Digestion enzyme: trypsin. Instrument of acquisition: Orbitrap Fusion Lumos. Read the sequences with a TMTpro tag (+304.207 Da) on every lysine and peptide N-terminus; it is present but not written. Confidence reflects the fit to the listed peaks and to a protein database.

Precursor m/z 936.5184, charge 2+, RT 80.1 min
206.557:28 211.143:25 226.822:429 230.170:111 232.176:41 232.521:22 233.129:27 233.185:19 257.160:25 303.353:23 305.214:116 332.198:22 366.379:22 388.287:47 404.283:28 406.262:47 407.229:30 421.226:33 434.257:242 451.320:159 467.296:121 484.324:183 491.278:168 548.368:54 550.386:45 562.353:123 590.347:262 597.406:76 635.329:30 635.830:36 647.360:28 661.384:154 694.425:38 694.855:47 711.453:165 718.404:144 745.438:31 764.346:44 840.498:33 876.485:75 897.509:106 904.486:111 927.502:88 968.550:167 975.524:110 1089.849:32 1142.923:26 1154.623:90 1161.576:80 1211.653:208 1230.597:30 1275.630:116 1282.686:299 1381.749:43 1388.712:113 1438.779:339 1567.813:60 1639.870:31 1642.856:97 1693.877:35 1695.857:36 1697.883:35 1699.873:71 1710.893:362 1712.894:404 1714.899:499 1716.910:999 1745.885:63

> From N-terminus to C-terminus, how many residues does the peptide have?
It contains 15 residues.

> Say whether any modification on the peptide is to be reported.
None.

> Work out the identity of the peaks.
y14 (1438.779), y12 (1282.686), b3 (590.347), b1 (434.257), y11 (1211.653), y4 (484.324), b2 (491.278), y9 (968.550), y6 (711.453), b4 (661.384), b5 (718.404), a3 (562.353), y4-NH3 (467.296), b10 (1275.630), intact tag (305.214), b11 (1388.712), b6 (904.486), b7 (975.524), y8 (897.509), y10 (1154.623), precursor-H2O^2 (927.502), b9 (1161.576), y5 (597.406), a6 (876.485), a1 (406.262), y13 (1381.749), y6-NH3 (694.425), y7 (840.498), int. LP (211.143), y2-NH3 (257.160)

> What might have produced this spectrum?
EGVAGWAGENLPLVR, confident

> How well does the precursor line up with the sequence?
The calculated m/z is 936.5186, so the error is -0.2 ppm.

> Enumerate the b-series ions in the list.
b1, b2, b3, b4, b5, b6, b7, b9, b10 and b11.

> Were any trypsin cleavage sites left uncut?
Count: 0.

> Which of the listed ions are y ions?
y4, y5, y6, y7, y8, y9, y10, y11, y12, y13 and y14.